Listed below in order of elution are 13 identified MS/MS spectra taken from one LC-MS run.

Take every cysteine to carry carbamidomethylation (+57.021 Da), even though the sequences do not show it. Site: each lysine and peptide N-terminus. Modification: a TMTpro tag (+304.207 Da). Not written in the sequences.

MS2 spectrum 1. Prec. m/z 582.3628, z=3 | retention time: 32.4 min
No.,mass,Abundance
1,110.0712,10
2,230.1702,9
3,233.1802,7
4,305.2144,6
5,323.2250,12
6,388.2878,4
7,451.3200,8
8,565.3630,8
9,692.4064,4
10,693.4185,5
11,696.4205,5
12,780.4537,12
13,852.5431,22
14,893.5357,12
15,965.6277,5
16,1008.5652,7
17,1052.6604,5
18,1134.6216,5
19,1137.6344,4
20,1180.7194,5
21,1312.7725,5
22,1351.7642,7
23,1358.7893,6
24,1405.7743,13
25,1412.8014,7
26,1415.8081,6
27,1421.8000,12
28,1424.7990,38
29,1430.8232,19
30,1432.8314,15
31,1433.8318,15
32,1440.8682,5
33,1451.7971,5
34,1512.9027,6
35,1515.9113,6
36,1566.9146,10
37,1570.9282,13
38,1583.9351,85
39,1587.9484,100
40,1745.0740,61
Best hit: KDISQNK
Match confidence: 0.99
Intensity explained: 27%; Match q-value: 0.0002
Peaks accounted for: tag ion 305.2144, y_1 451.3200, y_2 565.3630, y_3 693.4185, y_4 780.4537, b_2 852.5431, y_5 893.5357, b_3 965.6277, y_6 1008.5652, b_4 1052.6604, b_5 1180.7194, prec 1745.0740

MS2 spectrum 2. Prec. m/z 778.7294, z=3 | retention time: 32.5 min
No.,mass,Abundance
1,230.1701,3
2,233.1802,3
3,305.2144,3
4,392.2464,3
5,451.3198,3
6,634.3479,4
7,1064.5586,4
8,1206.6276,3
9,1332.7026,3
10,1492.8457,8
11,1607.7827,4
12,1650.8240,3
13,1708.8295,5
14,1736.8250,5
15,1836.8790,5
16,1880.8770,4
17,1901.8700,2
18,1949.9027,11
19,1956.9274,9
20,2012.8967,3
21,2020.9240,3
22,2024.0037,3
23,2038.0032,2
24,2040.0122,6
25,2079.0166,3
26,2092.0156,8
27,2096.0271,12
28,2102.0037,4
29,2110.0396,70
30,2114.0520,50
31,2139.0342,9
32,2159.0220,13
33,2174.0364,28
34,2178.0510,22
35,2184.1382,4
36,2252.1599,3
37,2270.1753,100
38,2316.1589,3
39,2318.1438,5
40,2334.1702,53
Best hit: SNGALSTEEREEEM[Oxidation]K
Match confidence: 0.90
Intensity explained: 18%; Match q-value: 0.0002; Species: Rattus norvegicus
Peaks accounted for: tag ion 305.2144, b_1 392.2464, y_1 451.3198, b_4 634.3479, b_8 1064.5586, y_7-CH4SO 1206.6276, b_12 1607.7827, a_13 1708.8295, b_13 1736.8250, prec 2334.1702

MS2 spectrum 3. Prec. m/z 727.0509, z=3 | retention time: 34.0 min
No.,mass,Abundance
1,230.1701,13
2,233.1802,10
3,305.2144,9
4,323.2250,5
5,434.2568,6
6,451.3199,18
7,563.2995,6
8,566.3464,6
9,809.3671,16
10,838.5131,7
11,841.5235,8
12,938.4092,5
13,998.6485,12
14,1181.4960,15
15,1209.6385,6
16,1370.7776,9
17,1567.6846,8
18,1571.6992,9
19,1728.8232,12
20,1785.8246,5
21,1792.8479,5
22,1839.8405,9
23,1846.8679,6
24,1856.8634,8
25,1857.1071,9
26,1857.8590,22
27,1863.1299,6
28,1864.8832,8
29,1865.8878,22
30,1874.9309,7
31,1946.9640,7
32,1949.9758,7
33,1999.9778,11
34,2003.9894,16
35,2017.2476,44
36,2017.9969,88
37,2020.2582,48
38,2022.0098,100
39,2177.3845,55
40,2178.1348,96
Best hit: EEMDEQDKDK
Match confidence: 0.90
Intensity explained: 15%; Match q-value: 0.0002
Peaks accounted for: tag ion 305.2144, b_1 434.2568, y_1 451.3199, b_2 563.2995, y_2 566.3464, b_4 809.3671, b_5 938.4092, y_3 998.6485, b_7 1181.4960, y_6 1370.7776, b_9 1728.8232

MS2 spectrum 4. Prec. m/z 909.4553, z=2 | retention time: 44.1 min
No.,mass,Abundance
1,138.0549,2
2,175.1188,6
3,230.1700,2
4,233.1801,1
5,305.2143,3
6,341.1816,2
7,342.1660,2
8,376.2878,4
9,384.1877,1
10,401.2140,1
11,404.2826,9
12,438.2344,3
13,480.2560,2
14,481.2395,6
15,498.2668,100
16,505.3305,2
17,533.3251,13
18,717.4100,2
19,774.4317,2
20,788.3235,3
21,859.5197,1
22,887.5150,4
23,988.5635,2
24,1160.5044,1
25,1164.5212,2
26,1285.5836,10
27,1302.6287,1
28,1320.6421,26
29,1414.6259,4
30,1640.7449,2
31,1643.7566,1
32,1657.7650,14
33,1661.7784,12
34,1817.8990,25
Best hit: VEPSGITCGDPPER
Match confidence: 0.99
Intensity explained: 83%; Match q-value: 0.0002; Species: Rattus norvegicus
Peaks accounted for: y_1 175.1188, tag ion 305.2143, a_1 376.2878, y_3-NH3 384.1877, y_3 401.2140, b_1 404.2826, y_4-H2O 480.2560, y_4-NH3 481.2395, y_4 498.2668, a_2 505.3305, b_2 533.3251, b_4 717.4100, b_5 774.4317, a_6 859.5197, b_6 887.5150, b_7 988.5635, y_12 1285.5836, b_10-H2O 1302.6287, b_10 1320.6421, y_13 1414.6259, prec 1817.8990

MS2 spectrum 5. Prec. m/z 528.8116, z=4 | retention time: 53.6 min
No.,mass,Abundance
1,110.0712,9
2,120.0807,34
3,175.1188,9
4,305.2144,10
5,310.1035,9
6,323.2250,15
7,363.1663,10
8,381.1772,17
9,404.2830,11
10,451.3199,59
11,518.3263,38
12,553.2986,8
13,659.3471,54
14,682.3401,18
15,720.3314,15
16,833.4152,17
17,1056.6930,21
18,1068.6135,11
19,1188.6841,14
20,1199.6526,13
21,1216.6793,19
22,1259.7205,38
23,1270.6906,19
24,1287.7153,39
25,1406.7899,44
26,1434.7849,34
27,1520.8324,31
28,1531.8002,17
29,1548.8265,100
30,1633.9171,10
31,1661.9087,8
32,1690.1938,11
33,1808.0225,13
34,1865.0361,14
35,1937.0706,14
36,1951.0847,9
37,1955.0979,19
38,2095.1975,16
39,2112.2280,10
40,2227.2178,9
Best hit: REERPLMAFNIK
Match confidence: 0.90
Intensity explained: 59%; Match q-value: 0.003
Peaks accounted for: imm(F) 120.0807, tag ion 305.2144, y_1 451.3199, b_6-NH3 1068.6135, a_7 1188.6841, b_7-NH3 1199.6526, b_7 1216.6793, a_8 1259.7205, b_8-NH3 1270.6906, b_8 1287.7153, a_9 1406.7899, b_9 1434.7849, a_10 1520.8324, b_10-NH3 1531.8002, b_10 1548.8265, y_11-H2O 1633.9171, b_11 1661.9087, prec 2112.2280

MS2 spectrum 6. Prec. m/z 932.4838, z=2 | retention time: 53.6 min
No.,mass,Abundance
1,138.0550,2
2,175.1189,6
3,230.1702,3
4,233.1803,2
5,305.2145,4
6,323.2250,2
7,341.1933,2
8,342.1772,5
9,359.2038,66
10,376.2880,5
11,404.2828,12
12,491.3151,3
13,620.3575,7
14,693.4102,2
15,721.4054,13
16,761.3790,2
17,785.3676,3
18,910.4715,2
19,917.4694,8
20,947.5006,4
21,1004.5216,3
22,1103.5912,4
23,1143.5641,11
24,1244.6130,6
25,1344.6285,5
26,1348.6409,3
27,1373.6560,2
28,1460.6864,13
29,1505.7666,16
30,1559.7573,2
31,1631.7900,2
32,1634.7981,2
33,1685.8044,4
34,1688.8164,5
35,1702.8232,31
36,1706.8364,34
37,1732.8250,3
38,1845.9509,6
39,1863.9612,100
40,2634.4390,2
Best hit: VSETPEGVSSLDPSR
Match confidence: 0.99
Intensity explained: 72%; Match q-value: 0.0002; Species: Rattus norvegicus
Peaks accounted for: y_1 175.1189, tag ion 305.2145, y_3-H2O 341.1933, y_3-NH3 342.1772, y_3 359.2038, a_1 376.2880, b_1 404.2828, b_2 491.3151, b_3 620.3575, a_4 693.4102, b_4 721.4054, y_7 761.3790, y_9 917.4694, b_6 947.5006, b_7 1004.5216, b_8 1103.5912, y_11 1143.5641, y_12 1244.6130, y_13 1373.6560, y_14 1460.6864, b_12 1505.7666, prec 1863.9612

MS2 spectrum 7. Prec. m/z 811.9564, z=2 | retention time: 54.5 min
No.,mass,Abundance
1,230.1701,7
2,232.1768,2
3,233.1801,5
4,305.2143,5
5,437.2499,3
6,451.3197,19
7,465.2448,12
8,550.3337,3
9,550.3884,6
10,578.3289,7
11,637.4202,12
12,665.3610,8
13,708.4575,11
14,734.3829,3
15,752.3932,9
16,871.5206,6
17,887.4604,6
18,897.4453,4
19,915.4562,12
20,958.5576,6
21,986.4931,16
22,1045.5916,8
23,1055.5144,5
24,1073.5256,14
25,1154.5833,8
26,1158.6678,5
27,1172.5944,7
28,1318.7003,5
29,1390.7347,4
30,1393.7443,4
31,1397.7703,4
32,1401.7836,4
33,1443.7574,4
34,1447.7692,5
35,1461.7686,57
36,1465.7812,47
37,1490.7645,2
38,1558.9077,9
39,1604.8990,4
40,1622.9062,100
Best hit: CLSSYASVK
Match confidence: 0.99
Intensity explained: 64%; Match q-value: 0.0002
Peaks accounted for: tag ion 305.2143, a_1 437.2499, y_1 451.3197, b_1 465.2448, a_2 550.3337, y_2 550.3884, b_2 578.3289, y_3 637.4202, b_3 665.3610, y_4 708.4575, b_4-H2O 734.3829, b_4 752.3932, y_5 871.5206, a_5 887.4604, b_5-H2O 897.4453, b_5 915.4562, y_6 958.5576, b_6 986.4931, y_7 1045.5916, b_7-H2O 1055.5144, b_7 1073.5256, b_8-H2O 1154.5833, y_8 1158.6678, b_8 1172.5944, prec 1622.9062

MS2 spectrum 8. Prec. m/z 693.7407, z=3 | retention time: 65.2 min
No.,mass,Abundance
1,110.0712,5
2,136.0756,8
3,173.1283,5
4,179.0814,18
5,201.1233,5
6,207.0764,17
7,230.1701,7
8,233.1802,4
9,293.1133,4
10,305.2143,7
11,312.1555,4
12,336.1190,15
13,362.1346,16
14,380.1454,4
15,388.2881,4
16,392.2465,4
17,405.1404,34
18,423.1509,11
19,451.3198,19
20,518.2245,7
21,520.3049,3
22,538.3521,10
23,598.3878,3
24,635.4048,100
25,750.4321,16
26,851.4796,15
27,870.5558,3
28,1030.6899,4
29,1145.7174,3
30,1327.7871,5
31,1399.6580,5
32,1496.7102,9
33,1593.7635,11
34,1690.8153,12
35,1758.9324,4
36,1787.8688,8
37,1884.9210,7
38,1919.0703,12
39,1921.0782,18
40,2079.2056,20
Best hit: SQWLDDKFK
Match confidence: 0.90
Intensity explained: 14%; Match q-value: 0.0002
Peaks accounted for: tag ion 305.2143, b_1 392.2465, y_1 451.3198, b_2 520.3049, y_2 598.3878, y_3 1030.6899, y_4 1145.7174, prec 2079.2056

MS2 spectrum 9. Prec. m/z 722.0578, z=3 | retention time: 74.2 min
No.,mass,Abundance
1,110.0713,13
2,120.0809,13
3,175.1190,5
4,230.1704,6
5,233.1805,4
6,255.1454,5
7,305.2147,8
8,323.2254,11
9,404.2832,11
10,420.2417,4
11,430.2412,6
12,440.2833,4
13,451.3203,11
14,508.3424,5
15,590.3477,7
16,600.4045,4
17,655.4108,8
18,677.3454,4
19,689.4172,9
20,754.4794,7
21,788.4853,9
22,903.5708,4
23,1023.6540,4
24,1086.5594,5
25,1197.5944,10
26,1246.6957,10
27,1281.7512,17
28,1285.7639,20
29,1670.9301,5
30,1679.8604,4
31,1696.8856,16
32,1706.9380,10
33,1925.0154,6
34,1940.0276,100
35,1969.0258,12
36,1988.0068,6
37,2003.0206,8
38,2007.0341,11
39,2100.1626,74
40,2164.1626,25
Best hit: VPVFRPMDLM[Oxidation]VEASPR
Match confidence: 0.85
Intensity explained: 24%; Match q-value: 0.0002; Species: Rattus norvegicus
Peaks accounted for: imm(F) 120.0809, y_1 175.1190, y_2-NH3 255.1454, tag ion 305.2147, b_1 404.2832, y_4 430.2412, b_3 600.4045, b_5 903.5708, y_11-CH4SO 1197.5944, b_8 1246.6957, b_12-CH4SO 1670.9301, y_15-CH4SO 1696.8856, prec 2164.1626
Probably co-isolated: DGLVVFGK, 2+, precursor 721.95. Ions: y_1 451.3203, y_2 508.3424, b_3 590.3477, y_3 655.4108, b_4 689.4172, y_4 754.4794, b_5 788.4853, y_7 1023.6540

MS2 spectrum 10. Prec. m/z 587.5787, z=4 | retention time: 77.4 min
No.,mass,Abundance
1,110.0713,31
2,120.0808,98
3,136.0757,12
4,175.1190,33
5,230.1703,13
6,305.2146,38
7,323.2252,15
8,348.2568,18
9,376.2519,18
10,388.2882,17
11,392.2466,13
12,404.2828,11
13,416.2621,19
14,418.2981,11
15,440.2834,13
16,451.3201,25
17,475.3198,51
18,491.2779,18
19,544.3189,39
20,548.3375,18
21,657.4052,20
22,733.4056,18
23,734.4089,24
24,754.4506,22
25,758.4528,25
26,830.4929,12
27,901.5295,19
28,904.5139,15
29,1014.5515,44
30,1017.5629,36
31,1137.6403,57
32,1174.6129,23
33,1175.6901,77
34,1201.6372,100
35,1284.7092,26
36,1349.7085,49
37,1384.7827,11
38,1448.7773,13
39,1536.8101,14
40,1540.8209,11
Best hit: SM[Oxidation]DKDFVAATIQAIGR
Match confidence: 0.90
Intensity explained: 42%; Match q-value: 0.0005; Species: Rattus norvegicus
Peaks accounted for: imm(F) 120.0808, y_1 175.1190, tag ion 305.2146, b_1 392.2466, y_4 416.2621, y_5 544.3189, y_6 657.4052, y_7 758.4528, b_5-CH4SO 1137.6403, b_5 1201.6372, b_6-CH4SO 1284.7092

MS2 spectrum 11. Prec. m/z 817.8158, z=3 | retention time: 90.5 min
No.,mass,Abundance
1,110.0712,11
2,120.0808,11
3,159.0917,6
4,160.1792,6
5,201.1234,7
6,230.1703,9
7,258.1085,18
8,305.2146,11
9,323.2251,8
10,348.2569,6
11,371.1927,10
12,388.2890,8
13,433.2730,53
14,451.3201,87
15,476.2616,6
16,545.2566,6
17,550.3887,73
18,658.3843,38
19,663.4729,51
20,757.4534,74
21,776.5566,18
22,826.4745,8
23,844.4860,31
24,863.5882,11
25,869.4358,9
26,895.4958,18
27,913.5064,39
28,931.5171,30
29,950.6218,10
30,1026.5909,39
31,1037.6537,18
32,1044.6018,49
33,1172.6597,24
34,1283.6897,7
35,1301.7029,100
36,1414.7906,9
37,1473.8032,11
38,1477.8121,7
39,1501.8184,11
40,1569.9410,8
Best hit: QPQVSSLQEISSSLLVK
Match confidence: 0.99
Intensity explained: 86%; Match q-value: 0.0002
Peaks accounted for: int. SL 201.1234, int. QE 258.1085, tag ion 305.2146, int. LQE 371.1927, b_1 433.2730, y_1 451.3201, y_2 550.3887, b_3 658.3843, y_3 663.4729, b_4 757.4534, y_4 776.5566, b_5-H2O 826.4745, b_5 844.4860, y_5 863.5882, b_6-H2O 913.5064, b_6 931.5171, y_6 950.6218, b_7-H2O 1026.5909, y_7 1037.6537, b_7 1044.6018, b_8 1172.6597, b_9-H2O 1283.6897, b_9 1301.7029, b_10 1414.7906, b_11 1501.8184

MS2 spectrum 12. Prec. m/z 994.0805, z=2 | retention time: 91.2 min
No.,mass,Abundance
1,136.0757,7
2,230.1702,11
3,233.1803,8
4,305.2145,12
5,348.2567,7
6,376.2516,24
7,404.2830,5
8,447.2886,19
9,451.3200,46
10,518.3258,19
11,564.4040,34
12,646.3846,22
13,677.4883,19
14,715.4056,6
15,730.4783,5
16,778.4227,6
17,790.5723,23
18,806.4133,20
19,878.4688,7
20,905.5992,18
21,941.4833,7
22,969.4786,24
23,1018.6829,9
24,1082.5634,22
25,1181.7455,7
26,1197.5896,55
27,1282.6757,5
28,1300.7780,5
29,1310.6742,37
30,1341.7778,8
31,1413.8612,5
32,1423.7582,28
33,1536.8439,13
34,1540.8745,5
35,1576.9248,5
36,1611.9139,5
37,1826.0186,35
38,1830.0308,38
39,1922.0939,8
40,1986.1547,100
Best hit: AAAQCYIDLIIK
Match confidence: 0.99
Intensity explained: 68%; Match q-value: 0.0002; Species: Rattus norvegicus
Peaks accounted for: imm(Y) 136.0757, tag ion 305.2145, a_1 348.2567, b_1 376.2516, b_2 447.2886, y_1 451.3200, b_3 518.3258, y_2 564.4040, b_4 646.3846, y_3 677.4883, a_5 778.4227, y_4 790.5723, b_5 806.4133, y_5 905.5992, a_6 941.4833, b_6 969.4786, y_6 1018.6829, b_7 1082.5634, y_7 1181.7455, b_8 1197.5896, a_9 1282.6757, b_9 1310.6742, y_8 1341.7778, b_10 1423.7582, b_11 1536.8439, y_10 1540.8745, y_11 1611.9139

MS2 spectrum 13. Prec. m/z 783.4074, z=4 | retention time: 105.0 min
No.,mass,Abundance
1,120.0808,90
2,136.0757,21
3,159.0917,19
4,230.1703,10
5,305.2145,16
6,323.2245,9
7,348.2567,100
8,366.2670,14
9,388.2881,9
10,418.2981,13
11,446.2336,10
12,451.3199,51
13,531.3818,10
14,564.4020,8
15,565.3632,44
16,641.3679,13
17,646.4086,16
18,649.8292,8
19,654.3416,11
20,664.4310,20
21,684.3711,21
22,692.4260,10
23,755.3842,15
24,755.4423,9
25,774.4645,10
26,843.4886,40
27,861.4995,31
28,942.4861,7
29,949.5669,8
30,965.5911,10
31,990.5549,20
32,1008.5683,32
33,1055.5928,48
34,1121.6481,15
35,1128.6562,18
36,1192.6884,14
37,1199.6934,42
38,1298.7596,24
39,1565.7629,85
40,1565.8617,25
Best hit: LIDQSFLAFESSCMTFGDLVNK
Match confidence: 0.99
Intensity explained: 44%; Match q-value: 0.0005; Species: Rattus norvegicus
Peaks accounted for: imm(F) 120.0808, tag ion 305.2145, b_1 418.2981, y_1 451.3199, b_2 531.3818, y_2 565.3632, b_3 646.4086, y_3 664.4310, b_4 774.4645, b_5-H2O 843.4886, b_5 861.4995, y_6 949.5669, b_6-H2O 990.5549, b_6 1008.5683, b_7 1121.6481, b_8 1192.6884

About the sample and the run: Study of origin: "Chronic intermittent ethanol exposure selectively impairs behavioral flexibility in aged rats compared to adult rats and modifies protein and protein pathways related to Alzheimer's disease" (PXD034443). Organism of origin: Rattus norvegicus. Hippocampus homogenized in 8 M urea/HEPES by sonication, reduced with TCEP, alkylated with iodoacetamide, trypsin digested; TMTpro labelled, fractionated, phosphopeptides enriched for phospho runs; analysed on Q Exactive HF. The sample: material: hippocampus; time: aged (70 weeks old at start); tmt mix: ethanol gavage and water gavage rats; fraction: 12. Cleavage enzyme: trypsin. Instrument = Q Exactive HF.